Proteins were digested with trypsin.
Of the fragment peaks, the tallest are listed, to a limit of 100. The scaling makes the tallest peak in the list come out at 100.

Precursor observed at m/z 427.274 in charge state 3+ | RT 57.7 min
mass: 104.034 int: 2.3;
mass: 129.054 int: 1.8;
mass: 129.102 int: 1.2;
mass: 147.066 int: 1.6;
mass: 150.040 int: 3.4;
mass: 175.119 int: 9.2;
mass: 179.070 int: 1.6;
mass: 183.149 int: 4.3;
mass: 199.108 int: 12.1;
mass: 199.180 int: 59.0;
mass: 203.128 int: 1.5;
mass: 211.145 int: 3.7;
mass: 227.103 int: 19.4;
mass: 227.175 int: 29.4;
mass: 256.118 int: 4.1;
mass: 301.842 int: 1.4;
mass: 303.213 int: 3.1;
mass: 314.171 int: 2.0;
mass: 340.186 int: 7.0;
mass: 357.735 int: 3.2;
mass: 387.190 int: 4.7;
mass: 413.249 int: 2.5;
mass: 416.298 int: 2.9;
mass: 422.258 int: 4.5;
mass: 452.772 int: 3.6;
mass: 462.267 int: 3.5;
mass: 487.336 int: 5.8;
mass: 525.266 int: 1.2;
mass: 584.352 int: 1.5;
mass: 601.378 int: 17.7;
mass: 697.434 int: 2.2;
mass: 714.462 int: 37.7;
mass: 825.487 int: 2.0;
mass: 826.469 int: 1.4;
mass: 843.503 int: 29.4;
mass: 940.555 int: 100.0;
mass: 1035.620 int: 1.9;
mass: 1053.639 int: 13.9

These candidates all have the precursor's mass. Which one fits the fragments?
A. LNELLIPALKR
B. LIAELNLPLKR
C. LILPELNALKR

C.

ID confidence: 0.99
Annotated peaks: y1 175.12, y2 303.21, y3 416.30, y4 487.34, y5 601.38, y6 714.46, y6^2 357.74, y7 843.50, y7^2 422.26, y8 940.56, y9 1053.64, b2 227.18, y5-NH3 584.35, y6-NH3 697.43, y7-H2O 825.49, y7-NH3 826.47, y7-H2O^2 413.25, y8-NH3^2 462.27, y9-H2O 1035.62, a2 199.18, int LP-CO 183.15, int PE-CO 199.11, int LP 211.15, int PE 227.10, int LPE 340.19, int PELNA 525.27